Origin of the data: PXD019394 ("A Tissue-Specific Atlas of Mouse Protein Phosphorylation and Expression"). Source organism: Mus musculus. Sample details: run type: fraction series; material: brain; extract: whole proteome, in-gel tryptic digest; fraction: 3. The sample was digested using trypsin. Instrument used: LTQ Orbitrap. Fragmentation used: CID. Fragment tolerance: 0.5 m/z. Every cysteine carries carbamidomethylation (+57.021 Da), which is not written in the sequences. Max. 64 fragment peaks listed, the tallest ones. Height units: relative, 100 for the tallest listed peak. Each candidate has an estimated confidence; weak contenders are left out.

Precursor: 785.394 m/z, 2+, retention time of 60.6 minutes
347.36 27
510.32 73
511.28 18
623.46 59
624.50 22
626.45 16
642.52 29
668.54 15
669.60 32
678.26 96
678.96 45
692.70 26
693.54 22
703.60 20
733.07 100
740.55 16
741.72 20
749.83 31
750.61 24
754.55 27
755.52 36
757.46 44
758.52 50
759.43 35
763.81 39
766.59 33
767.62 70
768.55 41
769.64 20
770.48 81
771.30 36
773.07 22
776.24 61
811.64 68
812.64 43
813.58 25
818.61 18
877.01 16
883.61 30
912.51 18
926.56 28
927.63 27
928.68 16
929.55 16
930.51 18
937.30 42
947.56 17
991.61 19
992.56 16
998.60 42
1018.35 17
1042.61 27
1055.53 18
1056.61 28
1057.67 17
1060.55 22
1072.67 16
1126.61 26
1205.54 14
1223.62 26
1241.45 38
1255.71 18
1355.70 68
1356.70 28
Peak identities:
770.48	y6
510.32	y4
1355.70	y11
776.24	p-18^2+
623.46	y5
998.60	y8
771.30	y6 isotope
883.61	y7
1356.70	y11 isotope
1042.61	b9-18
347.36	y3
1223.62	b10
1126.61	y9
624.50	y5 isotope
1060.55	b9
930.51	b8-17
511.28	y4 isotope
947.56	b8
Proposed sequence: TINDQDLFLYTAR (90%)
Explained intensity: 32%
Bond coverage: 8 of 12
Precursor neutral mass: 1568.773 Da
Order taken from the database: T1-I2, N3-D4, T11-R13